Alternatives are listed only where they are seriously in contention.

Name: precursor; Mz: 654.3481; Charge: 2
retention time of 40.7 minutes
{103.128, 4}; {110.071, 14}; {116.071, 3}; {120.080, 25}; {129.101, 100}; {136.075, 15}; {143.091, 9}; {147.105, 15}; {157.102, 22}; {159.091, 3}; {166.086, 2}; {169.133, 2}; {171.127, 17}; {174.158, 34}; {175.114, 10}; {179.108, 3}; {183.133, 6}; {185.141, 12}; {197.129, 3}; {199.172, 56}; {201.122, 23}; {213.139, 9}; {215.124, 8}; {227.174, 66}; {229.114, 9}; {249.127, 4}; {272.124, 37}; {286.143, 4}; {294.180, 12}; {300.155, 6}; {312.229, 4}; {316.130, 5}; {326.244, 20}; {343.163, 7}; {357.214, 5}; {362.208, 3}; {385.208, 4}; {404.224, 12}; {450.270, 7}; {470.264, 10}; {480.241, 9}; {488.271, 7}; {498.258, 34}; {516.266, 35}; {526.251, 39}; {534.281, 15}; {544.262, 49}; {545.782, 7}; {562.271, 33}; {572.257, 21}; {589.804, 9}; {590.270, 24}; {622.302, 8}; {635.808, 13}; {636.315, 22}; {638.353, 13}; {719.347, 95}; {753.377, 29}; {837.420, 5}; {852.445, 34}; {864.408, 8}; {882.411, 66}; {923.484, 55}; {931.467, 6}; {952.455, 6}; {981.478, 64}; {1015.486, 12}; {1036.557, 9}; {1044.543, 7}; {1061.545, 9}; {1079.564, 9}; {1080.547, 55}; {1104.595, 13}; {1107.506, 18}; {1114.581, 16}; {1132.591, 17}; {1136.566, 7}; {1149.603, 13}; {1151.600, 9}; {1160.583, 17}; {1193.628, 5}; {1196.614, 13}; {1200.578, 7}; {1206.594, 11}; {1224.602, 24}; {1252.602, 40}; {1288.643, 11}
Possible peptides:
* GVDIAVDSTGVFK (99%)
Modifications: none; Mass error: +3.6 ppm; Cleavages seen: 8 of 12; Termini: one end was not made by the enzyme; Residues whose order the peaks leave open: G1-V2, S8-T9, G10-V11, F12-K13
Annotation: 129.101 a2, 923.484 y9, 272.124 b3, 852.445 y8, 753.377 y7, 120.080 immonium F, 638.353 y6, 294.180 y2, 1036.557 y10, 1151.600 y11, 450.270 y4, 300.155 internal DIA, 357.214 a4, 385.208 b4

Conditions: The proteins had been digested by trypsin.